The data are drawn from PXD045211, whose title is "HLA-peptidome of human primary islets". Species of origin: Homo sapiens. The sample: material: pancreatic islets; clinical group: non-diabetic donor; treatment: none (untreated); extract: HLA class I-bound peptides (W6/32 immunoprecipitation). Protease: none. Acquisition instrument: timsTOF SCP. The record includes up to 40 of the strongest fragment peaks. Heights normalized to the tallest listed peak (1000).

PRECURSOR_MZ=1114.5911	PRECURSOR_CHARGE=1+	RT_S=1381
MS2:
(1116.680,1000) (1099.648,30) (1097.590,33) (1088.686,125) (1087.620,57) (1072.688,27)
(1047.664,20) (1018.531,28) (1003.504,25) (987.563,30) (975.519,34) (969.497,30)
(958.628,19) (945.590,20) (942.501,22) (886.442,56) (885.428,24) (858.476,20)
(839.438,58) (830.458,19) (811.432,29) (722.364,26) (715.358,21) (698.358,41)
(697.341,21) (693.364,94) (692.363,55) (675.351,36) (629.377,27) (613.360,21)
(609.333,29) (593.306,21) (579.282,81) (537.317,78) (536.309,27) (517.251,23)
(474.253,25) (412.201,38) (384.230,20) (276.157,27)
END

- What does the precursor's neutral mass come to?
  It is 1113.584 Da, since (m/z − 1.00728) × 1 gives that value.

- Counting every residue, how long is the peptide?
  Length: 9 residues.

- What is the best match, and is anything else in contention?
  KTYGEIFEK
Confidence in the match: firm

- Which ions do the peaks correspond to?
  276.157 [y2 +EK], 536.309 [y4 +IF], 722.364 [y6 +GE], 885.428 [y7 +Y], 579.282 [b5], 692.363 [b6 +I], 839.438 [b7 +F], 675.351 [b6-NH3], 811.432 [a7], 1097.590 [p-NH3]

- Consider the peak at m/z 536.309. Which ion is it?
  The peak at m/z 536.309 is the ion y4, which here means the last 4 residues (IFEK), charge 1+.

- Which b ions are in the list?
  b5, b6 and b7.

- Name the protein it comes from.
  NADH dehydrogenase [ubiquinone] 1 subunit C2 (NDUFC2, O95298), residues 106 to 114.